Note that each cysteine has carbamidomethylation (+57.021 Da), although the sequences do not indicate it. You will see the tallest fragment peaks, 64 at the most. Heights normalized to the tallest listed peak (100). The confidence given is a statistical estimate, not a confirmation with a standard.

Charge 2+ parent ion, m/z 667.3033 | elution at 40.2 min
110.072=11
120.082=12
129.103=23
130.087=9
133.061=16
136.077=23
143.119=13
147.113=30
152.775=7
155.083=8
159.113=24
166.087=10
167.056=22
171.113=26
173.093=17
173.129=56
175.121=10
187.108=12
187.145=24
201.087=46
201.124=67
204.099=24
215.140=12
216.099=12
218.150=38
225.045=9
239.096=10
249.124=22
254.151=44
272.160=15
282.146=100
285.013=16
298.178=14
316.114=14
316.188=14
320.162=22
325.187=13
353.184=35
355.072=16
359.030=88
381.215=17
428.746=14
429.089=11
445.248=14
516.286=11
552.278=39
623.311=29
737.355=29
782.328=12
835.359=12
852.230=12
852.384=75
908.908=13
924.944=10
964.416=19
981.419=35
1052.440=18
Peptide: [-17.0265]-QAVAEDNAGNYAK
Est. probability: 0.99
Matched intensity: 57% | Backbone bonds with an ion: 9 of 12 | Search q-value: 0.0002 | Protein match: Vesicle-fusing ATPase (AXG93_1847s1450, A0A176VH70) | Location: 396-408 | Protein's organism: Marchantia polymorpha | Measured neutral mass: 1332.592 Da
Annotation: 129.103 -> y1-H2O+, 130.087 -> y1-NH3+, 136.077 -> immonium Y, 143.119 -> int(AV-CO), 147.113 -> y1+, 155.083 -> a2+, 171.113 -> int(AV), 173.093 -> int(AE-CO), 201.087 -> int(AE), 201.124 -> y2-NH3+, 218.150 -> y2+, 254.151 -> a3+, 282.146 -> b3+, 316.114 -> int(AED), 325.187 -> a4+, 353.184 -> b4+, 381.215 -> y3+, 552.278 -> y5+, 623.311 -> y6+, 737.355 -> y7+, 782.328 -> b8+, 835.359 -> y8-NH3+, 852.384 -> y8+, 964.416 -> y9-NH3+, 981.419 -> y9+

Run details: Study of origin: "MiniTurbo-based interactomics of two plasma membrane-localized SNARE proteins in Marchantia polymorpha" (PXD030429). The specimen is from Marchantia polymorpha. The protease here was trypsin. The instrument was Q Exactive, and the fragmentation method was HCD.